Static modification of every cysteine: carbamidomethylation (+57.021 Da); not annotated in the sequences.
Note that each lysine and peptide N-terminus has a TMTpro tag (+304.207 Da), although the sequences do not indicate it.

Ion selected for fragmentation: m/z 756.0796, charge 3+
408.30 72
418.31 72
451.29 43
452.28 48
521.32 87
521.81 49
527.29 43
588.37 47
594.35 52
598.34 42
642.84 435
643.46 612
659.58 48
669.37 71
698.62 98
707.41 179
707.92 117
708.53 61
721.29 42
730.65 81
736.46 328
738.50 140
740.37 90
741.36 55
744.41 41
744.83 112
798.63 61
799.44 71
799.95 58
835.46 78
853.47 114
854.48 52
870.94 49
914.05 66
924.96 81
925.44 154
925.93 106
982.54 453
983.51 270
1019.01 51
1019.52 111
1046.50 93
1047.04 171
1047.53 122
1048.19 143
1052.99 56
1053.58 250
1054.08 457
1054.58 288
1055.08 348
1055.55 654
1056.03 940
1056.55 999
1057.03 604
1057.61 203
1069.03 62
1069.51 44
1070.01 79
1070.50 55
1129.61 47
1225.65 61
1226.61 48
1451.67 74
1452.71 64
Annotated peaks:
* 527.29 = y4
* 598.34 = y5
* 669.37 = y6
* 740.37 = y7
* 853.47 = y8
* 1225.65 = y11
* 1451.67 = y13
* 925.44 = y17^2
* 418.31 = b1
* 588.37 = b3
* 659.58 = b4
* 408.30 = b5^2
* 521.32 = b7^2
* 642.84 = b9^2
* 707.41 = b10^2
* 799.44 = b12^2
* 914.05 = b15^2
* 1047.04 = b17^2
* 698.62 = b10-18^2
* 982.54 = y9 or b16^2
* 741.36 = y7+i
* 854.48 = y8+i
* 1226.61 = y11+i
* 1452.71 = y13+i
Proposed sequence: LGIARPEQDEIAAASHQR
Reliability: very strong
Modifications: only the fixed ones; Formula: C90[13C]7H161N29[15N]2O31; Explained intensity: 25%; Bond coverage: 13 of 17; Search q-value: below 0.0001; Protein match: Probable acetyl-CoA acetyltransferase (KY5_5517, A0A291QGG5); Protein's organism: Streptomyces formicae

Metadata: This sample is of Streptomyces formicae origin. Experimental condition: material: whole-cell biomass; medium: SFM agar; time: 5 days growth. Enzyme: trypsin. Which instrument and fragmentation? Orbitrap Eclipse and CID. MS2 resolution: low (0.5 m/z tolerance).